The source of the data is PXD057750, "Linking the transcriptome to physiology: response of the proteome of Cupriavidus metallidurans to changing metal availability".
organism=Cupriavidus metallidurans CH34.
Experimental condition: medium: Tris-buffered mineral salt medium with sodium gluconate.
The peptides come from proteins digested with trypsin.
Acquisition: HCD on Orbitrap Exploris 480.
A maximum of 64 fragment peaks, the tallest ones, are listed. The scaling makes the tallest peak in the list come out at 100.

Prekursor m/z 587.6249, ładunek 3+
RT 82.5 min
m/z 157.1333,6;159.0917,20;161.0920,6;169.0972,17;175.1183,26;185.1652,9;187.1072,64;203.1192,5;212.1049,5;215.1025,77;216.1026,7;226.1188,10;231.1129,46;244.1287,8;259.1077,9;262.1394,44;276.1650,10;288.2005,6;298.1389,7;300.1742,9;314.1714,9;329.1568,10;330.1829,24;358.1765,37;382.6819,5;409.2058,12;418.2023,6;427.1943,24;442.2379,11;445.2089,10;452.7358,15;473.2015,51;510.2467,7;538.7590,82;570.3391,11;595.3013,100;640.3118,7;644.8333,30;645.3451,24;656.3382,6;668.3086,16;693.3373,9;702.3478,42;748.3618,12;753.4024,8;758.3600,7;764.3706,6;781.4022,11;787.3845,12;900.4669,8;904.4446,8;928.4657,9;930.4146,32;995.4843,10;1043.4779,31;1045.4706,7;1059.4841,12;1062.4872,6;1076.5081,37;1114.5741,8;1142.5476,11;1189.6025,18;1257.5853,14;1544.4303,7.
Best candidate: (-18.01)-EFVDVLGDRPNQFDK (75%)
Ions assigned: 262.1394 (y2), 409.2058 (y3), 748.3618 (y6), 452.7358 (y7++), 510.2467 (y8++), 1076.5081 (y9), 538.7590 (y9++), 1189.6025 (y10), 595.3013 (y10++), 644.8333 (y11++), 702.3478 (y12++), 259.1077 (b2), 358.1765 (b3), 473.2015 (b4), 244.1287 (y2-H2O), 1059.4841 (y9-NH3), 693.3373 (y12-H2O++), 995.4843 (b9-H2O), 231.1129 (a2), 330.1829 (a3), 445.2089 (a4), 187.1072 (internal VD-CO), 212.1049 (internal PN), 215.1025 (internal VD), 314.1714 (internal VDV), 329.1568 (internal GDR), 442.2379 (internal LGDR)